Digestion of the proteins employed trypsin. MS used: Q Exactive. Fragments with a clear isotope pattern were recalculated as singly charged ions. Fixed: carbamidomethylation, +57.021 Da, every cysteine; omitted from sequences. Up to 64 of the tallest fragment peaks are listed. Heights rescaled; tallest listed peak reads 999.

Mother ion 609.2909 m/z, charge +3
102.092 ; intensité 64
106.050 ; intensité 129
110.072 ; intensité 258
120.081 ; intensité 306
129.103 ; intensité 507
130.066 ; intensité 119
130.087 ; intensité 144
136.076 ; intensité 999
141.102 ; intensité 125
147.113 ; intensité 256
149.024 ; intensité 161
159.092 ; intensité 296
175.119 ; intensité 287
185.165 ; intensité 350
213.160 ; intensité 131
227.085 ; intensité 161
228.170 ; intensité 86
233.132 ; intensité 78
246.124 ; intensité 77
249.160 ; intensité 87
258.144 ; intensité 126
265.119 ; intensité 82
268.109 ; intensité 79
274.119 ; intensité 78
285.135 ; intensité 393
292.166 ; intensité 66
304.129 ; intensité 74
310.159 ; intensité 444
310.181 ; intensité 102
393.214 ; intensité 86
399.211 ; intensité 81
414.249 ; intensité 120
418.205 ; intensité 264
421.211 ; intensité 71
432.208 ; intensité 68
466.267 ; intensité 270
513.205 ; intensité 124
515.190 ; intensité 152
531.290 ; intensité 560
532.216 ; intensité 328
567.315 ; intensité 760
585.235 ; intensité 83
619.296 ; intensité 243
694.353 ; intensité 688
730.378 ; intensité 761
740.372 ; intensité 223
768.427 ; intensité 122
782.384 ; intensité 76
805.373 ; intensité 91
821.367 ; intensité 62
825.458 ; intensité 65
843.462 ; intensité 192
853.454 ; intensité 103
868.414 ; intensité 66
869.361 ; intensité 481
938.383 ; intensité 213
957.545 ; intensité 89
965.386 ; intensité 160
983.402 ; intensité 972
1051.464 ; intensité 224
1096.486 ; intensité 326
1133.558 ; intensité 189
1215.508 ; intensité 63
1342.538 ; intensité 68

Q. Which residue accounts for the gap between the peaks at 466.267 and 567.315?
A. Taking the difference yields 101.048, in agreement with threonine (T), residue mass 101.048.

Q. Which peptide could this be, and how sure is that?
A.
  FHDDK[Biotin]NLYTGVYK (fairly confident)

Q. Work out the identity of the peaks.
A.
* 110.072 = imm(H)
* 120.081 = imm(F)
* 129.103 = y1-H2O
* 130.087 = y1-NH3
* 136.076 = imm(Y)
* 147.113 = y1
* 258.144 = int. TGV
* 265.119 = int. YT
* 285.135 = b2
* 292.166 = y2-H2O
* 310.181 = y2
* 421.211 = int. YTGV
* 466.267 = y4
* 515.190 = b4
* 567.315 = y5
* 585.235 = int. DDK[Biotin]
* 730.378 = y6
* 825.458 = y7-H2O
* 843.462 = y7
* 869.361 = b5
* 965.386 = b6-H2O
* 983.402 = b6
* 1096.486 = b7

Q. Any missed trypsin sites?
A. Zero missed sites.